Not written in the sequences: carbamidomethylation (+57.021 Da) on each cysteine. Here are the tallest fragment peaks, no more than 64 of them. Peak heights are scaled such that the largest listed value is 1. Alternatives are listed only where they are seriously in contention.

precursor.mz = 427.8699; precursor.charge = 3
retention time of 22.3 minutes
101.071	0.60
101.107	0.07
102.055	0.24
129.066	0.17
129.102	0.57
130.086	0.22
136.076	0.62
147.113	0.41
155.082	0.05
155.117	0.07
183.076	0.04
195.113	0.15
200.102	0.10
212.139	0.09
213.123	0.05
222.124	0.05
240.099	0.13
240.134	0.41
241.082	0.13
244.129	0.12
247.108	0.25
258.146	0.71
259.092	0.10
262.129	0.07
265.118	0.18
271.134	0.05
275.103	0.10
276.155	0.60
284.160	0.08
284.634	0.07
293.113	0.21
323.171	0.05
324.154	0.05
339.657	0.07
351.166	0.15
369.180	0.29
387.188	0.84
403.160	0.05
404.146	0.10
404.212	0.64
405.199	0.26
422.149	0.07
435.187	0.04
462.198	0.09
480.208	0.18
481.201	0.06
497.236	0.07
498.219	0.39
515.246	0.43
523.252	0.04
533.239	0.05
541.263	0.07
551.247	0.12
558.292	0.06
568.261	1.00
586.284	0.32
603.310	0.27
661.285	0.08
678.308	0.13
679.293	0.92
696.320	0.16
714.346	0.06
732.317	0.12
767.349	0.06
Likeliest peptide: KEEQAQYEEK
ID confidence: confident
Also possible: none
Share of listed intensity explained: 74%
Backbone bonds with an ion: 8 of 9
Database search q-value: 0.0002
Protein's organism: Saccharomyces cerevisiae
Order taken from the database: K1-E2
Fragment ions:
147.11,y1
276.16,y2
405.20,y3
568.26,y4
284.63,y4++
696.32,y5
258.15,b2
387.19,b3
515.25,b4
586.28,b5
714.35,b6
129.10,y1-H2O
130.09,y1-NH3
678.31,y5-H2O
679.29,y5-NH3
339.66,y5-H2O++
240.13,b2-H2O
369.18,b3-H2O
497.24,b4-H2O
498.22,b4-NH3
101.11,a1
558.29,a5
200.10,int(QA)
241.08,int(EE-H2O)
259.09,int(EE)
265.12,int(YE-CO)
275.10,int(YE-H2O)
293.11,int(YE)
101.07,immonium Q
102.06,immonium E
136.08,immonium Y

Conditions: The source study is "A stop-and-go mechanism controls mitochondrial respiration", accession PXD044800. Sample species: Saccharomyces cerevisiae. Recorded for this sample: material: mitochondria. Proteins were digested with trypsin. Acquisition was done on Orbitrap Exploris 480.